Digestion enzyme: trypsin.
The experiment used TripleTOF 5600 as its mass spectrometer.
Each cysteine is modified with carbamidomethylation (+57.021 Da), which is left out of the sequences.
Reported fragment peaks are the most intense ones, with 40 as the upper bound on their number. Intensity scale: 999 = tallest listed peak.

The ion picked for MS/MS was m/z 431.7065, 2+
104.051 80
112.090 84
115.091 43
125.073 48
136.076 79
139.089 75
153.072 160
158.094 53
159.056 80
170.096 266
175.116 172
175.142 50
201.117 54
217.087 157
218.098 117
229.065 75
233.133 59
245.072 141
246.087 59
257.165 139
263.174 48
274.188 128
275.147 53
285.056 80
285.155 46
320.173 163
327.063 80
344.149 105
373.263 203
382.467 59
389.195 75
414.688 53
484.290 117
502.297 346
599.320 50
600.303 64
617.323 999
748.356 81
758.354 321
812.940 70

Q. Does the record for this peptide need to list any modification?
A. Modifications to report: none.

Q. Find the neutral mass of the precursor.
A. The neutral mass is 861.398 Da, from (m/z − 1.00728) × 2.

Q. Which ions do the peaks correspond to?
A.
175.116 → y1 +R
274.188 → y2 +V
373.263 → y3 +V
502.297 → y4 +E
617.323 → y5 +D
748.356 → y6 +M
246.087 → b2 +NM
158.094 → y1-NH3
257.165 → y2-NH3
484.290 → y4-H2O
599.320 → y5-H2O
600.303 → y5-NH3
229.065 → b2-NH3
218.098 → a2
104.051 → imm. M

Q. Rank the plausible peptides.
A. NMDEVVR
Conf.: almost certain, 99%

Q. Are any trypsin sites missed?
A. No.

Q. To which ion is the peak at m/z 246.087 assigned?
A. Assignment for m/z 246.087: b2, i.e. the first 2 residues (NM), charge 1+.